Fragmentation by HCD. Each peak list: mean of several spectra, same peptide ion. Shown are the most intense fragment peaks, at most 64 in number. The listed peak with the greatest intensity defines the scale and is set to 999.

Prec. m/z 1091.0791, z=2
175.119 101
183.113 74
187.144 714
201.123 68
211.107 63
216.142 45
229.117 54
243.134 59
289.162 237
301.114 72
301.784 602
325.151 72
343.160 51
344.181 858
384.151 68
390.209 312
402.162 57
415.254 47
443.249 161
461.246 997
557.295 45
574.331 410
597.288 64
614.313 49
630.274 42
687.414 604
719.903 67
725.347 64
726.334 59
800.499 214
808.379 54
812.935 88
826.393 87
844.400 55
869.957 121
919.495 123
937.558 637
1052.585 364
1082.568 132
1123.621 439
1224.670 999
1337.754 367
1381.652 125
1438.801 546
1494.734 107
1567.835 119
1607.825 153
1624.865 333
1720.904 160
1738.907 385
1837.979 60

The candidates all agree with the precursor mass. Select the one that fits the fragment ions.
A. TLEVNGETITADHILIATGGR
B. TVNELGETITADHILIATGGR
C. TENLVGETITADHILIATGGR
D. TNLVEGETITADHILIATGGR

(A)
Matching the b and y ions to the spectrum gives 30 for A, 25 for B, 24 for C and 24 for D.

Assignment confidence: 99%
Explained peaks: y1 175.119, a2 187.144, internal-EV-CO 201.123, internal-EV-H2O 211.107, internal-EV 229.117, internal-LE 243.134, y3 289.162, internal-NGE 301.114, internal-EVN-H2O 325.151, internal-EVN 343.160, b3 344.181, y4 390.209, internal-NGET 402.162, a4 415.254, b4 443.249, y5 461.246, b5 557.295, y6 574.331, b6-NH3 597.288, b6 614.313, y7 687.414, y14(2+) 719.903, b7-H2O 725.347, b7-NH3 726.334, y8 800.499, y16(2+) 812.935, b8-H2O 826.393, b8 844.400, y17(2+) 869.957, y18(2+) 919.495, y9 937.558, y10 1052.585, precursor-NH3(2+) 1082.568, y11 1123.621, y12 1224.670, y13 1337.754, b13 1381.652, y14 1438.801, b14 1494.734, y15 1567.835, b15 1607.825, y16 1624.865, b16 1720.904, y17 1738.907, y18 1837.979